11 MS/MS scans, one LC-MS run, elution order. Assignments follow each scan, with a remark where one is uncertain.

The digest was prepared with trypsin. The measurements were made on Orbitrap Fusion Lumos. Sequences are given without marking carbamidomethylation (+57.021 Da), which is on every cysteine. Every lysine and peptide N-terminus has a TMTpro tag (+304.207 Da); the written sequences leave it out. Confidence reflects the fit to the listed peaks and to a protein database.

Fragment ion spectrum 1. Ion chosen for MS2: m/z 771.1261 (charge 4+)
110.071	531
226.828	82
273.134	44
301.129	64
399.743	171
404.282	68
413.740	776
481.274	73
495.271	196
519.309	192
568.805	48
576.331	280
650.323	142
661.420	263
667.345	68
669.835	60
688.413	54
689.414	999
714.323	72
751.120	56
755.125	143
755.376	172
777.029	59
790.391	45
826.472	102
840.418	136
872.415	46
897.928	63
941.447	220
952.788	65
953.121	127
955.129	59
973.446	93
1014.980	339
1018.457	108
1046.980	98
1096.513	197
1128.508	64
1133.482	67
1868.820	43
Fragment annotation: y5 at 714.323; y12 2+ at 872.415; y14 2+ +SD at 973.446; y15 2+ +F at 1046.980; y16 2+ +Y at 1128.508; b1 +V at 404.282; b2 +D at 519.309; b3 +G at 576.331; b4 +L at 689.414; b5 +H at 826.472; b5 2+ at 413.740; b6 2+ +Y at 495.271; b7 2+ +F at 568.805; b9 2+ +SD at 669.835; y5-CH4SO at 650.323; y10-CH4SO at 1133.482; y12-CH4SO 2+ at 840.418; y14-CH4SO 2+ at 941.447; y15-CH4SO 2+ at 1014.980; y16-CH4SO 2+ at 1096.513; a4 at 661.420; precursor-CH4SO 4+ at 755.125; internal-HY-CO at 273.134; internal-HY at 301.129; imm H at 110.071; precursor-CH4SO 4+ M+1 at 755.376
Possible identities:
1. VDGLHYFSDNKD[Dehydrated]VDGDQTYM[Oxidation]R | 0.10
2. VDGLHYFSDNKDVD[Dehydrated]GDQTYM[Oxidation]R | 0.10
3. VDGLHYFSDNKDVDGD[Dehydrated]QTYM[Oxidation]R | 0.10
Same sequence; the site is what is uncertain.

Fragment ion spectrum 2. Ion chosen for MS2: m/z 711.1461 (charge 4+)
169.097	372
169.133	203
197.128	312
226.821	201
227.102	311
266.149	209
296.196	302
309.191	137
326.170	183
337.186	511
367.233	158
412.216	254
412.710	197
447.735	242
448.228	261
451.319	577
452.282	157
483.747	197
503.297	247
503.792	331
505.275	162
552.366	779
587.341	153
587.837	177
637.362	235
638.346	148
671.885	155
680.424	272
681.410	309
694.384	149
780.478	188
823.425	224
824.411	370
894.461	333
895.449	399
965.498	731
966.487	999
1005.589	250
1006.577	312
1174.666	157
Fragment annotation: y1 +K at 451.319; y2 +T at 552.366; y3 +Q[Deamidated] at 681.410; y4 +V at 780.478; y6 +PE at 1006.577; y6 2+ at 503.792; y8 +PA at 1174.666; y8 2+ at 587.837; y10 2+ +PA at 671.885; b1 +F at 452.282; b3 +GQ at 637.362; b4 +G at 694.384; b5 +E at 823.425; b6 +A at 894.461; b7 +A at 965.498; internal-AP at 169.097; internal-PV-CO at 169.133; internal-PV at 197.128; internal-PE at 227.102; internal-PAP at 266.149; internal-PVV at 296.196; internal-PEV at 326.170; internal-APAP at 337.186; internal-APVV at 367.233; internal-PAPAPA at 505.275
Possible identities:
1. FGQGEAAPVVAPAPAPAPEVQ[Deamidated]TK | 0.95
Explained intensity: 64% | Cleavages seen: 13 of 22 | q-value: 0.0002

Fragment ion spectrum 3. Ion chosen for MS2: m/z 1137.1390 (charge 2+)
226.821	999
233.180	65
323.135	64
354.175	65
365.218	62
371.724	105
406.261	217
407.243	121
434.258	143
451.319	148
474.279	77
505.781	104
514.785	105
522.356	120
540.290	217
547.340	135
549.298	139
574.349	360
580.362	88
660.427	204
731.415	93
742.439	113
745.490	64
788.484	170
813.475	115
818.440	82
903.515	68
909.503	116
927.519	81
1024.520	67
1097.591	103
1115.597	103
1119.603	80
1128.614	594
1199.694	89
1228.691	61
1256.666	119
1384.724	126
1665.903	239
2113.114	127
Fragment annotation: y1 +K at 451.319; y2 +A at 522.356; y9 at 1199.694; b1 +E at 434.258; b2 +I at 547.340; b3 +I at 660.427; b4 +Q at 788.484; b5 +N[Deamidated] at 903.515; a1 at 406.261; precursor-NH3 2+ at 1128.614
Possible identities:
1. EIIQN[Deamidated]GNGSISGYLAK | 0.80
2. EIIQNGN[Deamidated]GSISGYLAK | 0.05
Protein match: Putative regulator for granula-associated protein (Bd0223, Q6MR75) | Species: Bdellovibrio bacteriovorus

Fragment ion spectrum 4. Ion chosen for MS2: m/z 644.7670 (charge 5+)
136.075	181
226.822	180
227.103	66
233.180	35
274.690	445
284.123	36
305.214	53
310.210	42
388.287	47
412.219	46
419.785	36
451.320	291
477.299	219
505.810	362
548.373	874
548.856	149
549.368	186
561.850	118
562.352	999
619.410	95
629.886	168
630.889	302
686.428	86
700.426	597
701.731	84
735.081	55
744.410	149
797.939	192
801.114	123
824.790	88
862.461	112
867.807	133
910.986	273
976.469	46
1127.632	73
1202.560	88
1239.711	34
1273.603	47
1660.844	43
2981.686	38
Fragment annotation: y1 +K at 451.320; y2 +P at 548.373; y2 2+ at 274.690; y3 +A at 619.410; y3 2+ at 310.210; y13 2+ at 797.939; y14 2+ +E at 862.461; y15 2+ +P at 910.986; b2 2+ +TK at 419.785; b3 2+ +D at 477.299; b4 2+ +G at 505.810; b5 2+ +I at 562.352; b7 2+ +YL at 700.426; internal-PE at 227.103; internal-PEG at 284.123; imm Y at 136.075; whole tag at 305.214
Possible identities:
1. TKDGIYLPEGGVIQEIGAEAPK plus a sodium ion in place of a proton (+21.982 Da), site not determined | 0.40

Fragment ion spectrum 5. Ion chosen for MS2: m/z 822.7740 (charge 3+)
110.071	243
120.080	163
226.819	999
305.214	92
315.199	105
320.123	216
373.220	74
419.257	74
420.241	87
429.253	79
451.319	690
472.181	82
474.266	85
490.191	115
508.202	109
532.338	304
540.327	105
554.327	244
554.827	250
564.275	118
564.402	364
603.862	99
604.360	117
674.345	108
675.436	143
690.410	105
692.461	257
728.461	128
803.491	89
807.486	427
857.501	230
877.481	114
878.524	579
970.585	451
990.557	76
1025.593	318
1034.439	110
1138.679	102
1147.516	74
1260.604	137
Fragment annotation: nothing assigned
Possible identities: unassigned

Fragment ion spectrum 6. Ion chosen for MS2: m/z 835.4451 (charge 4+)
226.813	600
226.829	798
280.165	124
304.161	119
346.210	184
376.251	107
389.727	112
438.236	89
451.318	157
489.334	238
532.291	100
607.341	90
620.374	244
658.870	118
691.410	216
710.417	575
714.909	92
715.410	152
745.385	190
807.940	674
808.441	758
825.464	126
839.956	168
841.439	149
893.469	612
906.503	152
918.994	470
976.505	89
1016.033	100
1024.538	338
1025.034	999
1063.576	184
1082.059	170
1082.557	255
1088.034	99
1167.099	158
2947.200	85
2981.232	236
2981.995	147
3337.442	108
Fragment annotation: y2 +ER at 304.161; y7 at 841.439; y12 2+ at 710.417; y15 2+ +GSD at 839.956; y17 2+ +SA at 918.994; y18 2+ +N[Deamidated] at 976.505; y19 2+ +P at 1025.034; y20 2+ +N at 1082.059; y22 2+ +GL at 1167.099; b1 +A at 376.251; b2 +I at 489.334; b3 +M at 620.374; b4 +A at 691.410; b6 +SD at 893.469; b8 +LG at 1063.576; y19-H2O 2+ at 1016.033; y20 2+ M+1 at 1082.557
Possible identities:
1. AIMASDLGLNPN[Deamidated]SAGSDIRVPLPPLTEER | 0.95
Explained intensity: 47% | Cleavages seen: 15 of 28 | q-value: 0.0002

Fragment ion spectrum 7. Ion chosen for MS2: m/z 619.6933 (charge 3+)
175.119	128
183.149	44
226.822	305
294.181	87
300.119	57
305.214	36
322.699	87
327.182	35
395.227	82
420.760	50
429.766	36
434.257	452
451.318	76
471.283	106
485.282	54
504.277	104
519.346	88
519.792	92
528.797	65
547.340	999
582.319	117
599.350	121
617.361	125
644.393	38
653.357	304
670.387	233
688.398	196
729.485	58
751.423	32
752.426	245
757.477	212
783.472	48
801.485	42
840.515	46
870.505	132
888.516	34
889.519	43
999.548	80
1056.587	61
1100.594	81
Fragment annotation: y1 +R at 175.119; y4 +TID at 504.277; y5 +L at 617.361; y6 +A at 688.398; y7 +L at 801.485; y8 +S at 888.516; y10 +T[Dehydrated]E at 1100.594; b1 +E at 434.257; b2 +L at 547.340; b3 +P at 644.393; b4 +L at 757.477; b5 +T[Dehydrated] at 840.515; b7 +ES at 1056.587; y5-H2O at 599.350; y6-H2O at 670.387; y7-H2O at 783.472; y8-H2O at 870.505; y9-H2O at 999.548; a2 at 519.346; a4 at 729.485; internal-PLT[Dehydrated] at 294.181; internal-T[Dehydrated]ES at 300.119; whole tag at 305.214
Possible identities:
1. ELPLT[Dehydrated]ESLALTIDR | 0.50
2. ELPLTE[Dehydrated]SLALTIDR | 0.25
3. ELPLTES[Dehydrated]LALTIDR | 0.10
Same sequence; the site is what is uncertain.

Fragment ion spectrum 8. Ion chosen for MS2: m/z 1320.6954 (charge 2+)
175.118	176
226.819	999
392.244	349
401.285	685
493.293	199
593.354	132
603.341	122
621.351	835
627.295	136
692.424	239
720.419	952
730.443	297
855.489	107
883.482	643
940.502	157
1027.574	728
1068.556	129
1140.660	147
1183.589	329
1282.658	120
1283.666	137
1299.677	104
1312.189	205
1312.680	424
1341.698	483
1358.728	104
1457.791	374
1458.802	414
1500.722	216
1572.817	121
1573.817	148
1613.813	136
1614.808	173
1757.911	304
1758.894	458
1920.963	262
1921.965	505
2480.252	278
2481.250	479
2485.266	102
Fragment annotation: y1 +R at 175.118; y3 +LI at 401.285; y6 +TLD at 730.443; y9 +PAE at 1027.574; y10 +L at 1140.660; y11 +W[Dioxidation] at 1358.728; y12 +V at 1457.791; y13 +D at 1572.817; y15 +GQ at 1757.911; y16 +Y at 1920.963; b1 +S at 392.244; b2 +T at 493.293; b3 +Q at 621.351; b4 +V at 720.419; b5 +Y at 883.482; b6 +G at 940.502; b7 +Q at 1068.556; b8 +D at 1183.589; b9 +V at 1282.658; b10 +W[Dioxidation] at 1500.722; b11 +L at 1613.813; y11-NH3 at 1341.698; b3-H2O at 603.341; a3 at 593.354; a4 at 692.424; a5 at 855.489; precursor-NH3 2+ at 1312.189; internal-PAETLD at 627.295; b9 M+1 at 1283.666; precursor-NH3 2+ M+1 at 1312.680; y12 M+1 at 1458.802; y13 M+1 at 1573.817; b11 M+1 at 1614.808; y16 M+1 at 1921.965
Possible identities:
1. STQVYGQDVW[Dioxidation]LPAETLDLIR | 0.90
Explained intensity: 81% | Cleavages seen: 14 of 19 | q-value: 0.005

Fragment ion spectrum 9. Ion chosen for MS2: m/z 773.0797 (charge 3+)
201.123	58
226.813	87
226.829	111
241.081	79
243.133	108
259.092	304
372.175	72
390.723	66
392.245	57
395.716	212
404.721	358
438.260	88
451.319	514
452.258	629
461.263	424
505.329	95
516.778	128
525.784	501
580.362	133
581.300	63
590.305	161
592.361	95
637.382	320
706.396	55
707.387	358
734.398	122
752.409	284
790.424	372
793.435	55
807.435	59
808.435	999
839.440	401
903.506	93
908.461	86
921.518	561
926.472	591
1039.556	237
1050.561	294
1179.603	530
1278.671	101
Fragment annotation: y1 +K at 451.319; y2 +E at 580.362; y3 +G at 637.382; y4 +S[Formyl] at 752.409; y5 +S at 839.440; y6 +S at 926.472; y7 +L at 1039.556; b1 +S at 392.245; b2 +L at 505.329; b3 +S at 592.361; b4 +D at 707.387; b5 +T at 808.435; b6 +L at 921.518; b7 +E at 1050.561; b8 +E at 1179.603; b9 +V at 1278.671; y4-H2O at 734.398; y6-H2O at 908.461; b5-H2O at 790.424; b6-H2O at 903.506; internal-LS at 201.123; internal-EE-H2O at 241.081; internal-LE at 243.133; internal-EE at 259.092; internal-LEE at 372.175
Possible identities:
1. SLSDTLEEVLSSS[Formyl]GEK | 0.90
Explained intensity: 70% | Cleavages seen: 15 of 15 | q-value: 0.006

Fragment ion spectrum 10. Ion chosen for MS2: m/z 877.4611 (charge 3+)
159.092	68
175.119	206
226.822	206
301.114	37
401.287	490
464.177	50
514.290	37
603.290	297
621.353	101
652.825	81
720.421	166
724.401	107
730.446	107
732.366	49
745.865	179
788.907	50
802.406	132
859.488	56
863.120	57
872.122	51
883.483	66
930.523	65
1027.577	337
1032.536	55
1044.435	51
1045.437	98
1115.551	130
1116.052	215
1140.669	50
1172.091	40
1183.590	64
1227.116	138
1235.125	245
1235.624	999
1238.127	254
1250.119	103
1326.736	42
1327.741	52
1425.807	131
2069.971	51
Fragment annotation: y1 +R at 175.119; y3 +LI at 401.287; y6 +TLD at 730.446; y7 +E at 859.488; y8 +A at 930.523; y9 +P at 1027.577; y9 2+ at 514.290; y10 +L at 1140.669; y11 +W at 1326.736; y12 +V at 1425.807; b3 +STQ at 621.353; b4 +V at 720.421; b5 +Y at 883.483; imm W at 159.092; y11 M+1 at 1327.741
Possible identities:
1. STQVYGQDVWLPAETLDLIR, carrying a sodium ion in place of a proton (+21.982 Da) at an undetermined site | 0.90

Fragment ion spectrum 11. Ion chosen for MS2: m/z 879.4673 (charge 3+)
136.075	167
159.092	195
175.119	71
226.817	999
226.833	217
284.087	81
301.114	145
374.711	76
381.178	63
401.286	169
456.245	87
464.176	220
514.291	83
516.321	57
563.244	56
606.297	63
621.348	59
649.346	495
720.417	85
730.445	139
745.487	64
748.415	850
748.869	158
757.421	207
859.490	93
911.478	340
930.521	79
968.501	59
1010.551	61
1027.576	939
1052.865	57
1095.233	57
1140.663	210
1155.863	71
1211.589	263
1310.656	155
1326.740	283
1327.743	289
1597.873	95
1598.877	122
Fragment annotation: y1 +R at 175.119; y3 +LI at 401.286; y6 +TLD at 730.445; y7 +E at 859.490; y8 +A at 930.521; y9 +P at 1027.576; y9 2+ at 514.291; y10 +L at 1140.663; y11 +W at 1326.740; b3 +S[Formyl]TQ at 649.346; b4 +V at 748.415; b5 +Y at 911.478; b6 +G at 968.501; b8 +QD at 1211.589; b9 +V at 1310.656; y9-NH3 at 1010.551; a3 at 621.348; a4 at 720.417; internal-GQD at 301.114; internal-YGQD at 464.176; imm Y at 136.075; imm W at 159.092; y11 M+1 at 1327.743
Possible identities:
1. S[Formyl]TQVYGQDVWLPAETLDLIR | 0.60
2. ST[Formyl]QVYGQDVWLPAETLDLIR | 0.30
Same sequence; the site is what is uncertain.